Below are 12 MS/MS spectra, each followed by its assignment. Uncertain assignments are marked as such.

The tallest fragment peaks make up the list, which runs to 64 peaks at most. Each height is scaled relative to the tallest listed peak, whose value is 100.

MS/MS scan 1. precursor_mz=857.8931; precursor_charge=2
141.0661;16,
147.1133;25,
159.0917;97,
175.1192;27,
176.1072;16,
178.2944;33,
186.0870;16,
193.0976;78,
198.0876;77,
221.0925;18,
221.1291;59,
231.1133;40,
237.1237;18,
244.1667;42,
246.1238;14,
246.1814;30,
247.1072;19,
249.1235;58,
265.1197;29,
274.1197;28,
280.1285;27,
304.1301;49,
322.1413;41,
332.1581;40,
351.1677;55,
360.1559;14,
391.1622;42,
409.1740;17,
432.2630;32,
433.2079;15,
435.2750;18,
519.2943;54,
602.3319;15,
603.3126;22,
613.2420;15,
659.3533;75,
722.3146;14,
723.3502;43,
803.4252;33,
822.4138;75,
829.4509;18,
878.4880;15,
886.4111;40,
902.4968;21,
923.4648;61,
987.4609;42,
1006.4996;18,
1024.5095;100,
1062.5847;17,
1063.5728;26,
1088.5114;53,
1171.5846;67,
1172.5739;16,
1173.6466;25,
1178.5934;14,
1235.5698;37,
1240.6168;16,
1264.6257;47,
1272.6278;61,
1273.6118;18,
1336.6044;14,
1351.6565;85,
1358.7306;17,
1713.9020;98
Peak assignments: y(1) at 147.1133, y(2) at 246.1814, y(3) at 432.2630, y(4) at 519.2943, y(6) at 723.3502, y(7) at 886.4111, y(8) at 987.4609, y(9) at 1088.5114, y(10) at 1235.5698, y(5)-CH4SO at 602.3319, y(6)-CH4SO at 659.3533, y(7)-CH4SO at 822.4138, y(8)-CH4SO at 923.4648, y(9)-CH4SO at 1024.5095, y(10)-CH4SO at 1171.5846, y(11)-CH4SO at 1272.6278, b(2)-H2O at 141.0661, b(3)-H2O at 198.0876, internal-GYT-H2O at 304.1301, internal-GYT at 322.1413, internal-SGYT at 409.1740, immonium W at 159.0917
Peptide: ASGYTFTTYGM(+15.99)SWVK [99%]
PTMs: oxidation on M11 | Molecular formula: C79H111N17O24S | Calculated mass: 1713.7709 Da

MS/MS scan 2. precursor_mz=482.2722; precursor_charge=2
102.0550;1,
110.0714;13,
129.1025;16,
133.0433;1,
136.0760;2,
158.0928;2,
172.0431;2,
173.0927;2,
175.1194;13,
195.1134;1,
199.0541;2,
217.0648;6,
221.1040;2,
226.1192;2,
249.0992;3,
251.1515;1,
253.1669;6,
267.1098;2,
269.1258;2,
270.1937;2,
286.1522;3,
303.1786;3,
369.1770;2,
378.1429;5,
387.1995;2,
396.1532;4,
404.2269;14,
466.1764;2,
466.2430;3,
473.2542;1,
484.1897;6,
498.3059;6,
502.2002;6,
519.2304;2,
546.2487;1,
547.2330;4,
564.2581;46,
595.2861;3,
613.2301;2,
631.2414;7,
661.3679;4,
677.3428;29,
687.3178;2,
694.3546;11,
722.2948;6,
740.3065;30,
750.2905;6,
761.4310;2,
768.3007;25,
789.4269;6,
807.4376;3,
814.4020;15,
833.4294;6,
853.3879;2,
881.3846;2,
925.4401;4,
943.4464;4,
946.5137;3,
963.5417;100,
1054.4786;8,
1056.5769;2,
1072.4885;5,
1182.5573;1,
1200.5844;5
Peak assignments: y(1) at 175.1194, y(2) at 303.1786, y(3) at 466.2430, y(4) at 595.2861, y(5) at 694.3546, b(2) at 270.1937, b(4) at 498.3059, b(5) at 661.3679, b(6) at 789.4269, y(1)-NH3 at 158.0928, y(2)-NH3 at 286.1522, y(6)-NH3 at 833.4294, b(2)-NH3 at 253.1669, a(6) at 761.4310, p at 963.5417, immonium E at 102.0550, immonium Y at 136.0760
Peptide: LRVEYQR [90%]
PTMs: none | Molecular formula: C42H70N14O12 | Calculated mass: 962.5298 Da

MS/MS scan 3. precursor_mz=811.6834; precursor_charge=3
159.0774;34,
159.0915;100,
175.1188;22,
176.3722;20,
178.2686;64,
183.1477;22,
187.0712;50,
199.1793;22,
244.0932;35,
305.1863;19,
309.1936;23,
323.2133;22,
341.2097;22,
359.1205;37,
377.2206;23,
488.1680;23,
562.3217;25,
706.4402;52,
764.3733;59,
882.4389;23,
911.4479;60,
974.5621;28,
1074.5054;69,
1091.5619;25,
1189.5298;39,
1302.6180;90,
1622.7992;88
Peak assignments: y(3) at 305.1863, y(5) at 562.3217, y(7) at 764.3733, y(8) at 911.4479, y(9) at 1074.5054, y(10) at 1189.5298, y(11) at 1302.6180, b(2) at 187.0712, b(3) at 244.0932, b(4) at 359.1205, a(2) at 159.0774, immonium W at 159.0915
Peptide: ADGDWDDQEVLDYFSDKESAK [99%]
PTMs: none | Molecular formula: C105H149N25O42 | Calculated mass: 2432.0292 Da

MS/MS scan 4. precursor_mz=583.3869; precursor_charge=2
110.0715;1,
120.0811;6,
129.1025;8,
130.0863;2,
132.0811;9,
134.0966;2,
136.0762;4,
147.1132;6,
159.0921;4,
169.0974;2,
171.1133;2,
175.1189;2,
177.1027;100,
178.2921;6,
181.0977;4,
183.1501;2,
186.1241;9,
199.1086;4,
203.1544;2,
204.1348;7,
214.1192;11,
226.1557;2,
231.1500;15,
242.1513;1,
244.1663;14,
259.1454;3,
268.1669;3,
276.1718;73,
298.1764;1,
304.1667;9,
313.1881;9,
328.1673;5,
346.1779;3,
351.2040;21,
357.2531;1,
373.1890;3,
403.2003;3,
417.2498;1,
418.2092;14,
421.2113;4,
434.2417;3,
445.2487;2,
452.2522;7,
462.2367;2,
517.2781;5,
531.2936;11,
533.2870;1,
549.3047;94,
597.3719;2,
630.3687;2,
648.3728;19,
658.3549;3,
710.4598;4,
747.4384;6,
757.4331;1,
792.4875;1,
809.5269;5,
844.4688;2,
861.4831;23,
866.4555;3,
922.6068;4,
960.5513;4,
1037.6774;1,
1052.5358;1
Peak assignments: y(1) at 147.1132, y(2) at 244.1663, y(3) at 357.2531, y(10) at 1037.6774, b(2) at 186.1241, b(6) at 597.3719, b(7) at 710.4598, b(8) at 809.5269, b(9) at 922.6068, y(1)-H2O at 129.1025, y(1)-NH3 at 130.0863, b(2)-NH3 at 169.0974, b(5)-H2O++ at 226.1557, b(8)-NH3 at 792.4875
Peptide: KGGLLQLVLPK [90%]
PTMs: none | Molecular formula: C55H100N14O13 | Calculated mass: 1164.7594 Da

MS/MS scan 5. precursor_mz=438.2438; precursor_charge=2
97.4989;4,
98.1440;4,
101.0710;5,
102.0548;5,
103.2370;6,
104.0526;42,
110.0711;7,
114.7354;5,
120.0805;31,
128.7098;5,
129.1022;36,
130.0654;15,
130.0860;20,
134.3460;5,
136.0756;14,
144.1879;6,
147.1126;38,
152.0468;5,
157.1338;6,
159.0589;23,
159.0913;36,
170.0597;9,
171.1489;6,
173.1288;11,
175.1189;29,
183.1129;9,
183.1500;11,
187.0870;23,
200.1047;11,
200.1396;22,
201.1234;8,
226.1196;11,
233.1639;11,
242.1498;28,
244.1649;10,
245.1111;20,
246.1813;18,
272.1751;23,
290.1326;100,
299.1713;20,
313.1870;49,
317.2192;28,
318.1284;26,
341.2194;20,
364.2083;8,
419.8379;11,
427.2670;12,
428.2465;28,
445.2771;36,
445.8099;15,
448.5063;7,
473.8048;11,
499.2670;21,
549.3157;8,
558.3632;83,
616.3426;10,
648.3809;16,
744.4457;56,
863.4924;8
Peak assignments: y(1) at 147.1126, y(2) at 246.1813, y(3) at 317.2192, y(4) at 445.2771, y(5) at 558.3632, y(6) at 744.4457, b(2) at 318.1284, y(1)-H2O at 129.1022, y(1)-NH3 at 130.0860, y(4)-H2O at 427.2670, y(4)-NH3 at 428.2465, y(6)-NH3++ at 364.2083, a(2) at 290.1326, internal-QA at 200.1047, internal-IQ at 242.1498, internal-QAV at 299.1713, internal-IQA at 313.1870, internal-WIQA at 499.2670, immonium Q at 101.0710, immonium M at 104.0526, immonium W at 159.0913
Peptide: MWIQAVK [99%]
PTMs: none | Molecular formula: C41H66N10O9S | Calculated mass: 874.4735 Da

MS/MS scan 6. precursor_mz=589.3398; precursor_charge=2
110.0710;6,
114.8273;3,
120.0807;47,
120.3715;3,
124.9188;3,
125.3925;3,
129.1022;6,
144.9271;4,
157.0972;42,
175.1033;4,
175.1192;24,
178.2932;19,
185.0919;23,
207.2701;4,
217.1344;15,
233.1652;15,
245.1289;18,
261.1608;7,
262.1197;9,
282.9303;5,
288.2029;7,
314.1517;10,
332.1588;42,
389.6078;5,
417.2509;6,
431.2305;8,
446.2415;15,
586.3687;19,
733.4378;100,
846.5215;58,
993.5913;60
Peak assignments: y(1) at 175.1192, y(2) at 288.2029, y(5) at 586.3687, y(6) at 733.4378, y(7) at 846.5215, y(8) at 993.5913, b(2) at 185.0919, b(3) at 332.1588, b(3)-H2O at 314.1517, a(2) at 157.0972, internal-PF-CO at 217.1344, internal-FI-CO at 233.1652, internal-PF at 245.1289, internal-FI at 261.1608, internal-FN at 262.1197, internal-IFNA at 446.2415, immonium F at 120.0807
Peptide: SPFIFNAIIR [99%]
PTMs: none | Molecular formula: C57H88N14O13 | Calculated mass: 1176.6655 Da

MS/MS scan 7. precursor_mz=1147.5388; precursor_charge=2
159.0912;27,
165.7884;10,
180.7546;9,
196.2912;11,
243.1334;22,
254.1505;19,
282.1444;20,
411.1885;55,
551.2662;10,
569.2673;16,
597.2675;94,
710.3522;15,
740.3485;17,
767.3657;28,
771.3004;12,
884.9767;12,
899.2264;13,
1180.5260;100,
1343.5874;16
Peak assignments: y(11) at 1180.5260, y(12) at 1343.5874, b(3) at 282.1444, b(4) at 411.1885, b(5) at 597.2675, b(6) at 710.3522, b(7) at 767.3657, a(3) at 254.1505, internal-LE at 243.1334, immonium W at 159.0912
Peptide: (-17.03)-QGLEWIGAIYPGNGDTSYNQK [90%]
PTMs: cyclisation to pyroglutamate on the N-terminus | Molecular formula: C103H148N26O34 | Calculated mass: 2293.0651 Da

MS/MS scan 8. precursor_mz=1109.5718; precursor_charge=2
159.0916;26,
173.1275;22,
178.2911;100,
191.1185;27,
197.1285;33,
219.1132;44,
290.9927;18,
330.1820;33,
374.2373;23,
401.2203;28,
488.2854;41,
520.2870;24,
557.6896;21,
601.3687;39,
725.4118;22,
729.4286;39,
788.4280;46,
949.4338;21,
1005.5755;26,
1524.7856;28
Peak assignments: y(3) at 374.2373, y(4) at 488.2854, y(5) at 601.3687, y(6) at 729.4286, y(8) at 1005.5755, b(2) at 219.1132, a(2) at 191.1185
Peptide: FAFSLETSASTAYLQINNLK [90%]
PTMs: none | Molecular formula: C101H156N24O32 | Calculated mass: 2217.1317 Da

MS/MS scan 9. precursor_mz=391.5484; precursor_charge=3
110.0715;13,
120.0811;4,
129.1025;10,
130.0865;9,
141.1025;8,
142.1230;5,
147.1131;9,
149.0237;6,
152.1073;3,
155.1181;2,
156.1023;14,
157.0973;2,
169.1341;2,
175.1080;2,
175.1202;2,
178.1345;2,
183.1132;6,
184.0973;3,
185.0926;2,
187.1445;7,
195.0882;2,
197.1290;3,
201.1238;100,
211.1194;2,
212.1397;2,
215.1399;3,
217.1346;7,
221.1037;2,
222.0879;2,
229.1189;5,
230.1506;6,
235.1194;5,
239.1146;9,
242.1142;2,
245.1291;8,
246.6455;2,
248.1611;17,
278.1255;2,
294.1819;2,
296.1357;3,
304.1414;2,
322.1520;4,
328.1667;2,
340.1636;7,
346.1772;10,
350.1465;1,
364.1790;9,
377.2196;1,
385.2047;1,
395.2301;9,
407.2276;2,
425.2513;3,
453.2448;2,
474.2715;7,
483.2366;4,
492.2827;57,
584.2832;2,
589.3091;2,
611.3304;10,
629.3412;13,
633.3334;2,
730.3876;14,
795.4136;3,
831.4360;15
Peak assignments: y(1) at 147.1131, y(2) at 248.1611, y(3) at 395.2301, y(4) at 492.2827, y(4)++ at 246.6455, y(5) at 629.3412, y(6) at 730.3876, y(7) at 831.4360, b(2) at 229.1189, y(1)-H2O at 129.1025, y(1)-NH3 at 130.0865, y(2)-H2O at 230.1506, y(3)-H2O at 377.2196, y(4)-H2O at 474.2715, y(5)-H2O at 611.3304, a(2) at 201.1238, internal-LT-CO at 187.1445, internal-LT-H2O at 197.1290, internal-TH-CO at 211.1194, internal-LT at 215.1399, internal-PF-CO at 217.1346, internal-TH-H2O at 221.1037, internal-HP at 235.1194, internal-TH at 239.1146, internal-PF at 245.1291, internal-TTH-H2O at 322.1520, internal-PFT-H2O at 328.1667, internal-TTH at 340.1636, internal-PFT at 346.1772, internal-LTTH at 453.2448, internal-THPF at 483.2366, immonium H at 110.0715, immonium F at 120.0811
Peptide: DILTTHPFTK [99%]
PTMs: none | Molecular formula: C54H85N13O16 | Calculated mass: 1171.6237 Da

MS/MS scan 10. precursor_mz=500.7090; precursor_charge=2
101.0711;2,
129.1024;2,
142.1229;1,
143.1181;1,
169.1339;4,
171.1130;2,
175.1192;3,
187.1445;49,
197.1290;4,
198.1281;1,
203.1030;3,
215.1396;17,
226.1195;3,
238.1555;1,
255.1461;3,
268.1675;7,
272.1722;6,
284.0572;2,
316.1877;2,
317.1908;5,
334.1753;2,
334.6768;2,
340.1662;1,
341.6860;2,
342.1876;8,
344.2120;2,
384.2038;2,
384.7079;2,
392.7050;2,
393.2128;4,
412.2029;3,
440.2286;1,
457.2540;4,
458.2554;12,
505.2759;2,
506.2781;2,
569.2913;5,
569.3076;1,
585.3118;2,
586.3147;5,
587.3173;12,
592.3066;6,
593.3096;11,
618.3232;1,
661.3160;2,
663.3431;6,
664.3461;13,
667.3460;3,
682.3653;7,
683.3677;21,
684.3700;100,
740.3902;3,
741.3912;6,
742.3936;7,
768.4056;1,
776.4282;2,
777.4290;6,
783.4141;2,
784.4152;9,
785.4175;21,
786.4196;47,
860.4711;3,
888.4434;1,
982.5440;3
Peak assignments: none made
Peptide: unknown

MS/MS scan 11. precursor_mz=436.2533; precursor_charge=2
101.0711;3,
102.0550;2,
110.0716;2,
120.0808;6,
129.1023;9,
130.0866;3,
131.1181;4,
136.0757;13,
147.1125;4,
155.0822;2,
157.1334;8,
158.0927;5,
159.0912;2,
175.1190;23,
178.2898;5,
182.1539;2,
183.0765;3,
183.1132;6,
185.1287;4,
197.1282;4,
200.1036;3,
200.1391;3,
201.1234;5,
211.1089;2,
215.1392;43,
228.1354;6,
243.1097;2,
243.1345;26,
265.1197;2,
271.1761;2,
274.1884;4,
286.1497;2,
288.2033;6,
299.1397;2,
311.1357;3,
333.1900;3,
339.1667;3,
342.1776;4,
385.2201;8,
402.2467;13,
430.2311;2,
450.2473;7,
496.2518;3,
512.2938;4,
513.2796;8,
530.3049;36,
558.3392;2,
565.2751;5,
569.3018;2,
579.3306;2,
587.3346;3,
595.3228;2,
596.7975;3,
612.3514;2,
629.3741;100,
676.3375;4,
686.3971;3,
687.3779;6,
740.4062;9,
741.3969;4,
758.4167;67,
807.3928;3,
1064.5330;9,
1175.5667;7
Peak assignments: y(1) at 175.1190, y(2) at 288.2033, y(3) at 402.2467, y(4) at 530.3049, y(5) at 629.3741, y(6) at 758.4167, b(2) at 243.1345, y(1)-NH3 at 158.0927, y(2)-NH3 at 271.1761, y(3)-NH3 at 385.2201, y(4)-H2O at 512.2938, y(4)-NH3 at 513.2796, y(5)-NH3 at 612.3514, y(6)-H2O at 740.4062, y(6)-NH3 at 741.3969, a(2) at 215.1392, internal-VQ-CO at 200.1391, internal-VQ at 228.1354, internal-QN at 243.1097, internal-VQN at 342.1776, immonium Q at 101.0711, immonium E at 102.0550
Peptide: IEVQNLR [95%]
PTMs: none | Molecular formula: C37H66N12O12 | Calculated mass: 870.4923 Da

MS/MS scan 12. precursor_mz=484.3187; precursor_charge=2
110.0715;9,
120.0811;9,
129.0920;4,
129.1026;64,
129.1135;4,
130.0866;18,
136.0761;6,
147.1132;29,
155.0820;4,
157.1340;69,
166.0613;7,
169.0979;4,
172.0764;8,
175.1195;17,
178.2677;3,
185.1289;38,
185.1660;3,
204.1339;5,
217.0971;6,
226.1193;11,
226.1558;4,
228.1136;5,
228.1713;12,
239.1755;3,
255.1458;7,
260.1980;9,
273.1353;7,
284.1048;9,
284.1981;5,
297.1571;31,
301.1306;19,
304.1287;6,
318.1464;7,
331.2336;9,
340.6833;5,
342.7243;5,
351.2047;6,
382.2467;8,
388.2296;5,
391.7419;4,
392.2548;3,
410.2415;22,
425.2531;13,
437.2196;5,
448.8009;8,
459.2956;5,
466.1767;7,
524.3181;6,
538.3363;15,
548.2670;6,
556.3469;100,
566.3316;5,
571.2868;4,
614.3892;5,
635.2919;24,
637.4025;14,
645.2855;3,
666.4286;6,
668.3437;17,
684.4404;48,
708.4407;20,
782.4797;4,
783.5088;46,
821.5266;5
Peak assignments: none made
Peptide: unassigned

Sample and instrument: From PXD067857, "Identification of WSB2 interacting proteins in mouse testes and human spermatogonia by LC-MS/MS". Organisms in this study: Homo sapiens and Mus musculus. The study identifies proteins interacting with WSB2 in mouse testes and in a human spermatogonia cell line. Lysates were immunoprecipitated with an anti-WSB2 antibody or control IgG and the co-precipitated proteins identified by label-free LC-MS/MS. Conditions of this sample: material: testis lysate; treatment: control IgG pull-down. Peptides were generated by digestion with trypsin. Spectrometer: Orbitrap Fusion Lumos. Fragments with a clear isotope pattern were recalculated as singly charged ions.